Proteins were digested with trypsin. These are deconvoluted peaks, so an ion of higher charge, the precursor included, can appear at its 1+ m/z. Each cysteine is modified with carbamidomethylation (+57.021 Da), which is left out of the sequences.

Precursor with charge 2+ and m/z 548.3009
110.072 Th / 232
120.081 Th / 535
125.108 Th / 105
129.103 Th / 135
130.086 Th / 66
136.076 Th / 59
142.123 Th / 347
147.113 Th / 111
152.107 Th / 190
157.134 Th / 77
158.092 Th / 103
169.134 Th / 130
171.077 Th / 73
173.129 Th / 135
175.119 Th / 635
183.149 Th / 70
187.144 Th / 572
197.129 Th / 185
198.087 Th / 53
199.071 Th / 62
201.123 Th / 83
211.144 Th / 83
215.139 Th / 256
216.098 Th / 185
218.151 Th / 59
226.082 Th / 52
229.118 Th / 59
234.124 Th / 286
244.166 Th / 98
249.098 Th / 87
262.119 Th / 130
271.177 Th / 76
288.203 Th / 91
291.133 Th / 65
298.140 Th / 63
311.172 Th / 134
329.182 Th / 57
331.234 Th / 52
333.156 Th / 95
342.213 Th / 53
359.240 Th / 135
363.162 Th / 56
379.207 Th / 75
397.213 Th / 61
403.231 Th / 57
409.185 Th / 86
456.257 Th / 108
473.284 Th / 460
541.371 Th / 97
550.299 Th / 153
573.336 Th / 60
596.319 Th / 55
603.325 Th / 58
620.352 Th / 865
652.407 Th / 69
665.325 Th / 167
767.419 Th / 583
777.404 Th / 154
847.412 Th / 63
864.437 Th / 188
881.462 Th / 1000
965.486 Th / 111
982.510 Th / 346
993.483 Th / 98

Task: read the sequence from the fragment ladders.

A neutral mass of 1094.587 Da follows from the precursor at m/z 548.3009 with charge 2+.

y series from the C-terminal end, starting value H2O + H+ (19.018):
y1 175.119: +156.101 = R
y2 288.203: +113.084 = L/I
y3 359.240: +71.037 = A
y4 473.284: +114.044 = N
y5 620.352: +147.068 = F
y6 767.419: +147.067 = F
y7 881.462: +114.043 = N
y8 982.510: +101.048 = T
Whole peptide (MH+) minus the last y ion: 113.08 = L/I

b-ion ladder, read starting at the N-terminus, from a single proton (1.007):
b2 215.139: +214.132 = a mass that would fit L/I + T
b3 329.182: +114.043 = N

The matching sequence is LTNFFNALR, which has a calculated mass of 1094.587 Da. The mass differences alone cannot distinguish L from I.

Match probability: 99%
Fragment annotation: 881.462 is y7; 620.352 is y5; 175.119 is y1; 767.419 is y6; 187.144 is a2; 120.081 is immonium F; 473.284 is y4; 982.510 is y8; 234.124 is int(NF-CO); 215.139 is b2; 864.437 is y7-NH3; 197.129 is b2-H2O; 216.098 is int(TN); 359.240 is y3; 311.172 is b3-H2O; 262.119 is int(NF); 965.486 is y8-NH3; 456.257 is y4-NH3; 158.092 is y1-NH3; 333.156 is int(FNA); 288.203 is y2; 409.185 is int(NFF); 271.177 is y2-NH3; 603.325 is y5-NH3; 329.182 is b3; 198.087 is int(TN-H2O); 342.213 is y3-NH3